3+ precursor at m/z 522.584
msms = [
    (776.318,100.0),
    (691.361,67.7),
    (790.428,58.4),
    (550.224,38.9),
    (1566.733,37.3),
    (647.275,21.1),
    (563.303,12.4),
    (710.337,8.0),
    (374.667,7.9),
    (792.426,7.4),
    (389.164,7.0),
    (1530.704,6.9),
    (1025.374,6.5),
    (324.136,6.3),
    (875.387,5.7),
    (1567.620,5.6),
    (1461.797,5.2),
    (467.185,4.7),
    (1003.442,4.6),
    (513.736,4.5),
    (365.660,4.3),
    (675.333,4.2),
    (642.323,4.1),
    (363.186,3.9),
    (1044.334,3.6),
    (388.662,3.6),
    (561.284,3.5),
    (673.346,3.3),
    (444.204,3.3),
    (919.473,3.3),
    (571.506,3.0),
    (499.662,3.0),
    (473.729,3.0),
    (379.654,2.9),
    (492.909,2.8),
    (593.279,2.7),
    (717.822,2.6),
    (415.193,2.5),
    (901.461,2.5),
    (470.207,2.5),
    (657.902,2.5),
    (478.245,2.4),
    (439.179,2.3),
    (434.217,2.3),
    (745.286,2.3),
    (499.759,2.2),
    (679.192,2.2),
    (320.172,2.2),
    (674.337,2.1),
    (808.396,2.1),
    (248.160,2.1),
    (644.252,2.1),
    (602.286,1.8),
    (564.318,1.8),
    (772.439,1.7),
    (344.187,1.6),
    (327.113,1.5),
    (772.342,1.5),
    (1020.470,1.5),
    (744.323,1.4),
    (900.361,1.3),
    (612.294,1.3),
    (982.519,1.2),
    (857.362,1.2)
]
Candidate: RYDDPEVQK(+72.02)DTK
Reliability: 75%
Other contenders: none of these [25%]
Interpreted peaks: 248.160 y2+, 320.172 b2+, 363.186 y3+, 379.654 b6-H2O++, 388.662 b6++, 499.759 y8-H2O++, 550.224 b4+, 563.303 y4+, 593.279 b9-H2O++, 602.286 b9++, 647.275 b5+, 673.346 y5-H2O+, 674.337 y5-NH3+, 691.361 y5+, 776.318 b6+, 790.428 y6+, 857.362 b7-H2O+, 875.387 b7+, 901.461 y7-H2O+, 919.473 y7+, 1003.442 b8+

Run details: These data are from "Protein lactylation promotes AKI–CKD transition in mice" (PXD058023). The sample was sourced from Mus musculus. Conditions of this sample: material: kidney. Protease: trypsin. Mass spectrometer: timsTOF Pro. Peaks come from MaxQuant's processed lists, in which most multiply charged fragments are given as 1+.